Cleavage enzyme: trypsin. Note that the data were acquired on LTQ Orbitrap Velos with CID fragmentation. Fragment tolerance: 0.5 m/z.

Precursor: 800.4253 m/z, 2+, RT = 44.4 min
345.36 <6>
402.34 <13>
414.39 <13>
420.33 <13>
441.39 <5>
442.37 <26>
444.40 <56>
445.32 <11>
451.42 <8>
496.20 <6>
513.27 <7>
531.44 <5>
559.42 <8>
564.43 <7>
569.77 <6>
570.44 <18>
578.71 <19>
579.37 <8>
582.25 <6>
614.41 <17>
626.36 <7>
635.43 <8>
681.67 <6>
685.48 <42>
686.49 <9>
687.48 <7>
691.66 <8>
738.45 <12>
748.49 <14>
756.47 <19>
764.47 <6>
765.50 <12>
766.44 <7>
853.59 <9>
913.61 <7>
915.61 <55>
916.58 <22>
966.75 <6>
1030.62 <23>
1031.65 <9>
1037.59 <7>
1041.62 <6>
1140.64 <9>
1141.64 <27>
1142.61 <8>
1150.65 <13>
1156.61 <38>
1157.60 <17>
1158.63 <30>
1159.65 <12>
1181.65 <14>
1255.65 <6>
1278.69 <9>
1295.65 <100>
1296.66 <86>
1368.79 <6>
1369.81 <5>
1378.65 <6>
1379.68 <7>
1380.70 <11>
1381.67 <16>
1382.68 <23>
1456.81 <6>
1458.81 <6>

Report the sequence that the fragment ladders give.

Precursor (2+) at m/z 800.4253: neutral mass 1598.836 Da.

y ladder from the C-terminus, baseline water + proton = 19.018:
y 345.36: +326.34 = perhaps Y + Y
y 444.40: +99.04 = V
y 559.42: +115.02 = D
y 915.61: +356.19 = a stretch that the mass alone does not identify
y 1030.62: +115.01 = D
y 1158.63: +128.01 = Q
Delta (MH+ - last y): 441.21 = H with the terminal +304.21

b series read N-terminus first; origin at a proton (1.007):
b1 442.37: +441.36 = H with the terminal +304.21
b2 570.44: +128.07 = Q
b3 685.48: +115.04 = D
b5 913.61: +228.13 = a gap that fits D + L/I, or E + V, or M + P, or N + N (order open)
b6 1041.62: +128.01 = Q
b7 1156.61: +114.99 = D
b8 1255.65: +99.04 = V
b9 1368.79: +113.14 = L/I
From the last b ion to the whole peptide (MH+ - H2O): 213.04 = a gap that fits G + R, or N + V (order open)

These steps get as far as [iTRAQ8plex]-HQD(228.13 Da)QDVL(213.04 Da), leaving the gaps open. Mass does not tell L from I, so L stands for either.

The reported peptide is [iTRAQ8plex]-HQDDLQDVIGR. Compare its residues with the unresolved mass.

- DL: calculated 228.111, observed 228.13
- GR: calculated 213.123, observed 213.04
Whole peptide: calculated 1598.832 Da, measured 1598.836.

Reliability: 99%
Interpreted peaks: [(345.36, "y3"), (414.39, "a1"), (442.37, "b1"), (444.40, "y4"), (445.32, "y4 isotope"), (559.42, "y5"), (570.44, "b2"), (685.48, "b3"), (686.49, "b3 isotope"), (913.61, "b5"), (915.61, "y8"), (916.58, "y8 isotope"), (1030.62, "y9"), (1031.65, "y9 isotope"), (1041.62, "b6"), (1140.64, "y10-H2O"), (1141.64, "y10-NH3"), (1142.61, "y10-NH3 isotope"), (1156.61, "b7"), (1157.60, "b7 isotope"), (1158.63, "y10"), (1159.65, "y10 isotope"), (1255.65, "b8"), (1368.79, "b9"), (1369.81, "b9 isotope")]